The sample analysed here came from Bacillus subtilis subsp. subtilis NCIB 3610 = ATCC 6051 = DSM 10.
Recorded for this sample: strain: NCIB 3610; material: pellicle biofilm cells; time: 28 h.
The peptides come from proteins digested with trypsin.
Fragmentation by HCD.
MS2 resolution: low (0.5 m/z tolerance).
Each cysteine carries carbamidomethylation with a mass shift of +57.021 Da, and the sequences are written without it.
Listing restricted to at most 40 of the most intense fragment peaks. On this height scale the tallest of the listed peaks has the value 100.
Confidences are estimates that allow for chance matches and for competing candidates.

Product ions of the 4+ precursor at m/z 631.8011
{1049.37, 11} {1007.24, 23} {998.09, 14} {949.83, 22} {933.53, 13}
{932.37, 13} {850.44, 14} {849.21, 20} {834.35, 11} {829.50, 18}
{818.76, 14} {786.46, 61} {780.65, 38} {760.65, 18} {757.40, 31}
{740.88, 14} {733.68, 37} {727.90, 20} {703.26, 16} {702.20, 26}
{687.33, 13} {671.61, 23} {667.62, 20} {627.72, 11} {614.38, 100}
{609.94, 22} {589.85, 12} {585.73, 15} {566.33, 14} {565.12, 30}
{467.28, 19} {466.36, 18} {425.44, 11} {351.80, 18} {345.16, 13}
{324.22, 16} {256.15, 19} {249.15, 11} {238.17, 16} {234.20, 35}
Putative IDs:
#1 APSAWNLQHWHFTVFHSDESK: almost certain, 99%
PTMs: none | Formula: C117H158N32O32 | Precursor mass error: +1.3 ppm | Explained intensity: 46% | Bonds covered: 12 of 20 | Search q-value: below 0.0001 | Organism: Bacillus subtilis | Residues the ladder does not order: A1-P2, L7-H9, H11-F12, T13-V14, S17-E19, S20-K21
Fragment ions:
- y2, 234.20
- y5, 565.12
- y6, 702.20
- y6++, 351.80
- y7, 849.21
- y9, 1049.37
- y11++, 667.62
- y12++, 760.65
- y15++, 949.83
- y16+++, 671.61
- y17+++, 733.68
- y18+++, 757.40
- y19+++, 786.46
- b3, 256.15
- y3-H2O, 345.16
- y6 isotope, 703.26